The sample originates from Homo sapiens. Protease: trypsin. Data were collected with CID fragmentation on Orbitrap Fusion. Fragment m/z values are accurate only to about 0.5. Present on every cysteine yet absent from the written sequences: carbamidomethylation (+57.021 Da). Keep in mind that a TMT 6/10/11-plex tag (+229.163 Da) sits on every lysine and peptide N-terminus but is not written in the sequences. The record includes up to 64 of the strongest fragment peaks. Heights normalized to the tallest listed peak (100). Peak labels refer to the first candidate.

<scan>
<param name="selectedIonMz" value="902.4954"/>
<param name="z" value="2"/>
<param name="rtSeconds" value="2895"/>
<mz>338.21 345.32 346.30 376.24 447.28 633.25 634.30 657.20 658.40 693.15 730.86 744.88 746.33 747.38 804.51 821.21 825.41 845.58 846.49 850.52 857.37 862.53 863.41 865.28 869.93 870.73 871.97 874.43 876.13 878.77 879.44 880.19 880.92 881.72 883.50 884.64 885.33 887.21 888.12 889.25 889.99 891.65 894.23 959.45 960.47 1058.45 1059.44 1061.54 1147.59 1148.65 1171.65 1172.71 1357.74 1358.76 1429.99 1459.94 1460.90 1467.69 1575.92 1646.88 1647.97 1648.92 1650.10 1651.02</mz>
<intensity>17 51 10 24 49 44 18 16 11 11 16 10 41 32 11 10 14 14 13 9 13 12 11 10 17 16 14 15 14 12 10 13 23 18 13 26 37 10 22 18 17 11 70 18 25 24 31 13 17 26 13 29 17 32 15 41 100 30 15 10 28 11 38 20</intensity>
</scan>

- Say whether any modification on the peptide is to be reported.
  No.

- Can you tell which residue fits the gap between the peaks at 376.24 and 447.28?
  Observed 71.04, residue mass 71.04, matched to alanine (A).

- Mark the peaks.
  y1 376.24, y2 447.28, y4 633.25, y5 746.33, y6 845.58, y9 1147.59, y12 1459.94, b1 345.32, b4 657.20, b8 1058.45, b9 1171.65, b11 1357.74, b7 or y7 959.45, y4 13C 634.30

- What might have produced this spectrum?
  DPSQSTNVLGEAK
Posterior probability: 99%
Not ruled out: nothing close

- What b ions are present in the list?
  b1, b4, b8, b9 and b11.

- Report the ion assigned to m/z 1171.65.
  That's b9 at m/z 1171.65, in other words the first 9 residues (DPSQSTNVL), charge 1+.

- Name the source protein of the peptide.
  Immunoglobulin G-binding protein A (spa, P38507, Staphylococcus aureus), residues 132 to 144.